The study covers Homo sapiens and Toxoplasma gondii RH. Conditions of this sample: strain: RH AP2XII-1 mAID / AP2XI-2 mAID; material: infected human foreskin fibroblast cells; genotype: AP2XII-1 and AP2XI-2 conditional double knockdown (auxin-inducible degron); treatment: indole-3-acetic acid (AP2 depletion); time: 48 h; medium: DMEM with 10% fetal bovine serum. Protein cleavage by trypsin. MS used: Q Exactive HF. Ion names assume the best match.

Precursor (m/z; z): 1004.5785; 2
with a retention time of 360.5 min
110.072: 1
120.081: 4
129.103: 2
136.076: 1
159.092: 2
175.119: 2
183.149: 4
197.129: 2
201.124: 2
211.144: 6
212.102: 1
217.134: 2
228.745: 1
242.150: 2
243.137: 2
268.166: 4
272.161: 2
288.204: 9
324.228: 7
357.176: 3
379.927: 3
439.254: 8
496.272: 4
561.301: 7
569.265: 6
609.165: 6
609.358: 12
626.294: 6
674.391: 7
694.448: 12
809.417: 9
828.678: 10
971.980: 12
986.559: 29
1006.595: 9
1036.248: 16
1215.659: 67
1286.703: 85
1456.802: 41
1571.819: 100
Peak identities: {"y1 +R": 175.12, "y2 +L": 288.20, "y5 +ASD": 561.30, "y6 +L": 674.39, "y9 +AQL": 986.56, "y11 +TQ": 1215.66, "y12 +A": 1286.70, "y14 +GL": 1456.80, "y15 +D": 1571.82, "b2 +LP": 211.14, "b3 +L": 324.23, "b6 +LDG": 609.36, "a2": 183.15, "int. QL": 242.15, "int. LAS": 272.16, "int. DGLA": 357.18, "int. PLLD": 439.25}
Shortlist:
1. LPLLDGLATQAQLLASDLR (99%)
Calculated monoisotopic mass: 2007.1364 Da
Error: +3.0 ppm
From protein: Uncharacterized protein (BN1205_015275, V5BMY4)
Protein positions: 346-364
Protein's organism: Toxoplasma gondii
Observed mass: 2007.142 Da
Stretches of unproven order: L1-P2, T9-Q10, A11-L13, A15-D17